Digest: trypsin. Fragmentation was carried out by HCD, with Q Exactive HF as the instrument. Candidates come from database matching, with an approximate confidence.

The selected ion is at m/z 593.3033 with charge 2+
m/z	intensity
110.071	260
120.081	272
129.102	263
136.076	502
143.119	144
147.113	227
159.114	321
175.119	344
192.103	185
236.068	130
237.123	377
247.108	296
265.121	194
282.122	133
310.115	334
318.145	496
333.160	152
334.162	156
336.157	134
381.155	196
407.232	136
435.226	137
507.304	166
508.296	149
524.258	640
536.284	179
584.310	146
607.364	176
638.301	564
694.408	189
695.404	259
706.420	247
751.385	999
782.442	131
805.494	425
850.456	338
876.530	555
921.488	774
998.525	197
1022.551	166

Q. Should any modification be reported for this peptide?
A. The answer is no.

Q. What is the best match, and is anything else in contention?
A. YTAVLNPHDR (very strong)

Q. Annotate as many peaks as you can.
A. y1 175.119, y4 524.258, y5 638.301, y6 751.385, y7 850.456, y8 921.488, y9 1022.551, b2 265.121, b3 336.157, b4 435.226, b2-H2O 247.108, b3-H2O 318.145, a2 237.123, a4 407.232, precursor-H2O^2 584.310, imm(H) 110.071, imm(Y) 136.076

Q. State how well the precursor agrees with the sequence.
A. Calc. m/z 593.3042, error -1.5 ppm.

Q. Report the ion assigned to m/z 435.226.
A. m/z: 435.226 | Ion: b4 | Description: the first 4 residues (YTAV), charge 1+

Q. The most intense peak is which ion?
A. m/z 751.385 = y6; the last 6 residues (LNPHDR), charge 1+.